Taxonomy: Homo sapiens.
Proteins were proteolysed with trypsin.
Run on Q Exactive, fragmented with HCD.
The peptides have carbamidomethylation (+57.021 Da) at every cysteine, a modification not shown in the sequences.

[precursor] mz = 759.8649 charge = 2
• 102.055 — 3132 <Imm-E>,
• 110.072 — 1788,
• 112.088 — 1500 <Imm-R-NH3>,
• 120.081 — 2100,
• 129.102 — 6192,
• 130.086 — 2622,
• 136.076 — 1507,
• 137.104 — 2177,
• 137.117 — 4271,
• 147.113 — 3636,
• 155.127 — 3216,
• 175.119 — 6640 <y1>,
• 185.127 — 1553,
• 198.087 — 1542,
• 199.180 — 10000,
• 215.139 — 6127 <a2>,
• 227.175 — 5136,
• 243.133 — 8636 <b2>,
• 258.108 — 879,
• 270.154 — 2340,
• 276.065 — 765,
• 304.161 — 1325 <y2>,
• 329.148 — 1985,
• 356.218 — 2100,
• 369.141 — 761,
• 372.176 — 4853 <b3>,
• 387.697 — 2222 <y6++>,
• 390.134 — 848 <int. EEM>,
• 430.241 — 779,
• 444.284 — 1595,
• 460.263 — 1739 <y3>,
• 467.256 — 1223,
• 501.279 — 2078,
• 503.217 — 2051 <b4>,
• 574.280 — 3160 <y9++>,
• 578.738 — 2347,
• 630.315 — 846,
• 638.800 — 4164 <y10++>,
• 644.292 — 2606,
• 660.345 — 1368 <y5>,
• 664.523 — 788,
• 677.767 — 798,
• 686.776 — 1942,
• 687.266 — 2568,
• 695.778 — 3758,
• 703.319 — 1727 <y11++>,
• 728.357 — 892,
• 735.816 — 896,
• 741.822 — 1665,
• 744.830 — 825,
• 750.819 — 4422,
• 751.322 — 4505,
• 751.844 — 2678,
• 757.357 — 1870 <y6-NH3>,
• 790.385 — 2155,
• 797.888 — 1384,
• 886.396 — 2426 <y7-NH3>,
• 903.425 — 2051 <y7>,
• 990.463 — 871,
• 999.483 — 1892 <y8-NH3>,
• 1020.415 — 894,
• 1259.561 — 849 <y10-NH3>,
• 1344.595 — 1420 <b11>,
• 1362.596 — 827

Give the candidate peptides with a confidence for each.
1. IEEMLENAERER, 99%